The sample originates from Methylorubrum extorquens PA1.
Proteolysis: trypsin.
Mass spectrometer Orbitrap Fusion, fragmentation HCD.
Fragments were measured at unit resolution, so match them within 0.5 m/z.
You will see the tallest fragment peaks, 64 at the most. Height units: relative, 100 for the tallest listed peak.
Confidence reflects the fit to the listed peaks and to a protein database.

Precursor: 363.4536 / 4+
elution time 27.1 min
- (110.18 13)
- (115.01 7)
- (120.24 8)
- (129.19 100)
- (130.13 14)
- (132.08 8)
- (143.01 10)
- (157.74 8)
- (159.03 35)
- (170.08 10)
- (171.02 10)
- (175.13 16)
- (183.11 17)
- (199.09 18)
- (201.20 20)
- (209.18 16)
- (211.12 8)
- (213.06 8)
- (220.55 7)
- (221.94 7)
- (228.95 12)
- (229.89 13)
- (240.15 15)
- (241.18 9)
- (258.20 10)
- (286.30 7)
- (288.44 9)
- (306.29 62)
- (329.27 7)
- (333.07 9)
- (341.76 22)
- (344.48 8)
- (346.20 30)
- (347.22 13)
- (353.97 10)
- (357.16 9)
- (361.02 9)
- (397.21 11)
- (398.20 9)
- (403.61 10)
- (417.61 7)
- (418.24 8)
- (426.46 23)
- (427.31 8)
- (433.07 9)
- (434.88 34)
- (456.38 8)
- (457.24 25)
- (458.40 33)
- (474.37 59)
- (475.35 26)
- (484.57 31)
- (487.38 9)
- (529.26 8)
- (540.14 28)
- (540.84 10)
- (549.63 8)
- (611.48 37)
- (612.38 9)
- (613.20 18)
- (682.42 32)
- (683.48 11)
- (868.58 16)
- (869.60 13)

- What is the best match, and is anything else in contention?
  LIKEVWAHQGNR, 99%

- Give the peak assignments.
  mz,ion
175.13,y1
346.20,y3
474.37,y4
611.48,y5
306.29,y5^2
682.42,y6
341.76,y6^2
868.58,y7
434.88,y7^2
613.20,y10^2
329.27,y3-17
209.18,b2-18
456.38,y4-18 or a4
484.57,y8^2 or b4
110.18,H immonium
159.03,W immonium
475.35,y4 iso1
612.38,y5 iso1
683.48,y6 iso1

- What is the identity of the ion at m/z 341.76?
  The identity of the m/z 341.76 peak is y6^2: the last 6 residues (AHQGNR), charge 2+.

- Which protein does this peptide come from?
  DUF1348 family protein (TK0001_2642, A0A2N9APF4), residues 72 to 83 (other genes whose proteins hold it: 1).

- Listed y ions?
  y1, y3, y4, y5, y6, y7 and y10.

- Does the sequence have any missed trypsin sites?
  Yes: after K3 (1 in all).